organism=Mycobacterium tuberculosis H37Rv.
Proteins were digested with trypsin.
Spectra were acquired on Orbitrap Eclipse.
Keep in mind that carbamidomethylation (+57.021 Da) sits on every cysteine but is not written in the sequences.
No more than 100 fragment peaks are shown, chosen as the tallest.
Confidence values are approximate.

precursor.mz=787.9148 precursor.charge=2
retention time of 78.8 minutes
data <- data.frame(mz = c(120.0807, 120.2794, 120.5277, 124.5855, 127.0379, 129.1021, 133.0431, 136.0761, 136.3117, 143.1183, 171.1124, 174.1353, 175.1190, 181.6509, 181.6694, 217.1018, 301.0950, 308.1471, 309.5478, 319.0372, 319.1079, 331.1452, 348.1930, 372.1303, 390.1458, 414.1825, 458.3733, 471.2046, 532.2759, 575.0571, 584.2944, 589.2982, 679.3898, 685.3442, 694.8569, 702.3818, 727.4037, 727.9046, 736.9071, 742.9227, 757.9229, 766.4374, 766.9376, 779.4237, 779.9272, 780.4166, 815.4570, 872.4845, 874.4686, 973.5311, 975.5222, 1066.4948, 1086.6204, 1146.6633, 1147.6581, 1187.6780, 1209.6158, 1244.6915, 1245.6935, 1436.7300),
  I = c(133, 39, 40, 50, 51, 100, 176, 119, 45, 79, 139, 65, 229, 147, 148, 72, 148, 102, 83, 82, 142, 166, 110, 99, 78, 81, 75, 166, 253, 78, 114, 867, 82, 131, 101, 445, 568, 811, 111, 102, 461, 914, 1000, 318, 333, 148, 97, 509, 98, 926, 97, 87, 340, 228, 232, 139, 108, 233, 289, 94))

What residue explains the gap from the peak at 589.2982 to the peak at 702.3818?
The observed gap, 113.0836, agrees with the residue mass of leucine or isoleucine (L/I), 113.0841.

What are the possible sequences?
VACGTITGLLGPSGSGK (99%)

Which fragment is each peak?
129.1021: y1-H2O | 133.0431: immonium C(cam) | 143.1183: a2 | 171.1124: b2 | 319.1079: CGT internal | 331.1452: b3 | 348.1930: y4 | 390.1458: ACGT internal | 471.2046: b5-H2O | 532.2759: y6 | 584.2944: b6-H2O | 589.2982: y7 | 685.3442: b7-H2O | 702.3818: y8 | 815.4570: y9 | 872.4845: y10 | 973.5311: y11 | 1086.6204: y12 | 1187.6780: y13 | 1209.6158: b13-H2O | 1244.6915: y14 | 1245.6935: y14 isotope

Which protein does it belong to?
Probable conserved ATP-binding protein ABC transporter (Rv1687c, O33189), residues 40 to 56.

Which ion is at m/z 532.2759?
The signal at m/z 532.2759 is annotated y6: the last 6 residues (PSGSGK), charge 1+.

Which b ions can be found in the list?
b2 and b3.

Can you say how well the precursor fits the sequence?
The m/z should be 787.9140 in theory, so the error is +1.1 ppm.